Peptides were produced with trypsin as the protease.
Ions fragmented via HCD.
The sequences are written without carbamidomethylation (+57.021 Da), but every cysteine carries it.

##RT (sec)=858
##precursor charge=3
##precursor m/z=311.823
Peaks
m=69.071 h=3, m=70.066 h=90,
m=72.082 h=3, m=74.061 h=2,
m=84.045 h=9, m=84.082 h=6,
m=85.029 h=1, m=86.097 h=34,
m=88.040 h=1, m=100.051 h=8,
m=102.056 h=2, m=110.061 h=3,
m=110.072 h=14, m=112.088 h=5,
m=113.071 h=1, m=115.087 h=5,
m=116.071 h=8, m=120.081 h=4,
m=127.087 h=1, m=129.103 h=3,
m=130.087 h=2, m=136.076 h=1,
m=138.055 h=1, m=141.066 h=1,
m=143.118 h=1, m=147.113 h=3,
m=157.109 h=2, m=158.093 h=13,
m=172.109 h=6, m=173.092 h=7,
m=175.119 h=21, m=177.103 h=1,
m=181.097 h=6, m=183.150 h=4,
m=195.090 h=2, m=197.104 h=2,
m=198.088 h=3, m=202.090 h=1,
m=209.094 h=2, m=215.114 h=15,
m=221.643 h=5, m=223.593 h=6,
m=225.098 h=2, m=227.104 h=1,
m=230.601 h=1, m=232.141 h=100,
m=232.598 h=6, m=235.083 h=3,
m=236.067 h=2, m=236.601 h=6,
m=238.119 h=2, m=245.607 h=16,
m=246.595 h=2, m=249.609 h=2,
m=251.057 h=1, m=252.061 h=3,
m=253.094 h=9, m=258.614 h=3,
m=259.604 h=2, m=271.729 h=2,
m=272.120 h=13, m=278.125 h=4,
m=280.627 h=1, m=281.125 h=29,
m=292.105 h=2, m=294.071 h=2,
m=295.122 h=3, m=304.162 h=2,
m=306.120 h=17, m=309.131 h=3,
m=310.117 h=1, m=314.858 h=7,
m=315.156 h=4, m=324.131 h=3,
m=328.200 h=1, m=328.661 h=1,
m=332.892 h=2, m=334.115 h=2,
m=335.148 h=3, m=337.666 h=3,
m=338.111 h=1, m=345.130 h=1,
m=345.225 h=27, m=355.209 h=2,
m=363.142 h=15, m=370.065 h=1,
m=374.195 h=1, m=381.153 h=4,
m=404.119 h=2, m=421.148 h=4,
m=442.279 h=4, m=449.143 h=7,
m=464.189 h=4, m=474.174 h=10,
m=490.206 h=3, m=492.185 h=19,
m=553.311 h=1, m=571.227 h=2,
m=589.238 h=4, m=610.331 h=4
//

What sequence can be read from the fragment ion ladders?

Charge 3+ and m/z 311.823 put the neutral mass of the precursor at 932.447 Da.

y fragments, read from the C-terminus, starting with one water and one proton (19.018):
y1 175.119: +156.101 = R
y2 232.141: +57.022 = G
y3 345.225: +113.084 = L/I
y4 442.279: +97.054 = P
y5 553.311: +111.032 = E(-18.01)
y6 610.331: +57.020 = G
From the last y ion up to MH+: 323.12 = a gap that could be H + W

b series, read from the N-terminus, beginning at a proton (1.007):
b? 324.131: +323.124 = a gap that could be H + W
b? 381.153: +57.022 = G
b? 492.185: +111.032 = E(-18.01)
b? 589.238: +97.053 = P
The last b ion falls 326.21 short of MH+ minus water, which corresponds to an unassigned stretch

What the steps support is [323.124]GE[Dehydrated]PLGR; they leave the rest open. Any L could be I.

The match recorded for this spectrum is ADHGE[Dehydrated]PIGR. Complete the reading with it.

- ADH: calculated 323.123, observed 323.124
Its calculated mass is 932.446 Da, and the precursor gives 932.447.

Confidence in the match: probable, 85%
Labelled peaks:
mz,ion
70.066,imm(P)
86.097,imm(L/I)
88.040,imm(D)
110.072,imm(H)
112.088,imm(R-NH3)
157.109,y1-H2O
158.093,y1-NH3
175.119,y1
181.097,int. E[Dehydrated]P-CO
195.090,int. HG
209.094,int. E[Dehydrated]P
215.114,y2-NH3
221.643,y4++
225.098,int. DH-CO
232.141,y2
246.595,b5++
253.094,int. DH
295.122,b6++
306.120,b3-H2O
310.117,int. DHG
324.131,b3
328.200,y3-NH3
345.225,y3
363.142,b4-H2O
381.153,b4
421.148,int. DHGE[Dehydrated]
442.279,y4
464.189,a5
474.174,b5-H2O
492.185,b5
553.311,y5
571.227,b6-H2O
589.238,b6
610.331,y6